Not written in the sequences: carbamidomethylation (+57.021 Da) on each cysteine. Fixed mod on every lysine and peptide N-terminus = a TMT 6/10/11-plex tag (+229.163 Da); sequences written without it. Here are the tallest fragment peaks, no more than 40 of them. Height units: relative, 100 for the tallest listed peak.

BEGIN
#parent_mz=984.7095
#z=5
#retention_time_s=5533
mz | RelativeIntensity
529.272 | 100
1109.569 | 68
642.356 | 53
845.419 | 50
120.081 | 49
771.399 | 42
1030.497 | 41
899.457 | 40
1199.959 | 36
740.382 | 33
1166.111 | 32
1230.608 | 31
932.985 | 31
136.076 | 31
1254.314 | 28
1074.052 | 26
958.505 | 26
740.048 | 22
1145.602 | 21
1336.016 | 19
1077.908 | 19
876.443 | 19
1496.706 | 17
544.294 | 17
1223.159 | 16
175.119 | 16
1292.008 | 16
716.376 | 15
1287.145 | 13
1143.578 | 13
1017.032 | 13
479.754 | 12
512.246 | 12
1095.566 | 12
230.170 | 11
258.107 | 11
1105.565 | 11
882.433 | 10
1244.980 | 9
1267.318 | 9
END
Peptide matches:
* AQDTAELFFEDVRLPANALLGEENKGFYYLM[Oxidation]QELPQER	99%
Modified residues: oxidation on M31 | Elemental formula: C216[13C]8H342N52[15N]2O68S | Monoisotopic mass: 4918.4893 Da | Explained intensity: 76% | Cleavages seen: 21 of 37 | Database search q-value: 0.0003 | Source protein: Long-chain specific acyl-CoA dehydrogenase, mitochondrial (Acadl, P51174) | Protein positions: 255-292 | Organism: Mus musculus | Neutral mass: 4918.511 Da
Marked peaks: y_1+ = 175.119 | y_4+ = 529.272 | y_5+ = 642.356 | y_6+ = 771.399 | y_7+ = 899.457 | b_3+ = 544.294 | b_5+ = 716.376 | b_6+ = 845.419 | b_7+ = 958.505 | b_8+ = 1105.565 | b_11+ = 1496.706 | b_13++ = 876.443 | b_14++ = 932.985 | b_16++ = 1017.032 | b_17++ = 1074.052 | b_18++ = 1109.569 | b_19++ = 1166.111 | b_27+++ = 1145.602 | b_28+++ = 1199.959 | b_29+++ = 1254.314 | b_30+++ = 1292.008 | y_4-NH3+ = 512.246 | y_7-NH3+ = 882.433 | internal QE = 258.107 | imm F = 120.081 | imm Y = 136.076 | whole tag = 230.170

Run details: Source species: Mus musculus. Proteins were cut into peptides with trypsin. The fragmentation method was HCD, and the measurements were made on Orbitrap Exploris 240.